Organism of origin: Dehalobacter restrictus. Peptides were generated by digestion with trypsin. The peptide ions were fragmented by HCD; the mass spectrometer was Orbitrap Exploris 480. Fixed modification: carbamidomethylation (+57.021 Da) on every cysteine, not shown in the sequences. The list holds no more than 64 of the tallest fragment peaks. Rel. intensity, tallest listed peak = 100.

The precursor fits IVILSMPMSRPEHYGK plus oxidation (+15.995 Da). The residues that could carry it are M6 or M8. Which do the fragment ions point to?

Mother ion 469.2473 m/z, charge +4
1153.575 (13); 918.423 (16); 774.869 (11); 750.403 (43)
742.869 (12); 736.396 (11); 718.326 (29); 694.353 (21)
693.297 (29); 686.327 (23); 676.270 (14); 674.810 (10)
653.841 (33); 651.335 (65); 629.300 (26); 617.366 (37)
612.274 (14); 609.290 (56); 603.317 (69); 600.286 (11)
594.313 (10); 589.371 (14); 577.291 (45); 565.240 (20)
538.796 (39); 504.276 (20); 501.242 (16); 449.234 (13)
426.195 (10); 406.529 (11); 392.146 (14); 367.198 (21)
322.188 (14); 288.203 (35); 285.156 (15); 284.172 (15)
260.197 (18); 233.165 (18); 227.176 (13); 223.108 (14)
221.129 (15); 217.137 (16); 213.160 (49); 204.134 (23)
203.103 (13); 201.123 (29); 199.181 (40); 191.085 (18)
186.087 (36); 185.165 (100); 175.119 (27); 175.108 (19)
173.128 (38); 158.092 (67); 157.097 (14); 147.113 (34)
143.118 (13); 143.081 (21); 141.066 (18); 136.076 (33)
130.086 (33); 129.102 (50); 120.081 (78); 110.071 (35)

Ion evidence (y10^3 at 406.529 and y10^2 at 609.290) fits M8, not M6. It is on M8, making the peptide IVILSMPM(+15.99)SRPEHYGK.

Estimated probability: 98%
Matched peaks: a2 185.165, y10^2 609.290, y1-H2O 129.102, b2 213.160, y10-CH4SO^2 577.291, imm. H 110.071, y1 147.113, y1-NH3 130.086, imm. Y 136.076, y12^2 718.326, y2 204.134, y12-CH4SO^2 686.327, y3 367.198, y10-CH4SO 1153.575, y13-CH4SO^2 742.869, y13^2 774.869, y10-H2O^2 600.286, y10^3 406.529, y11^2 674.810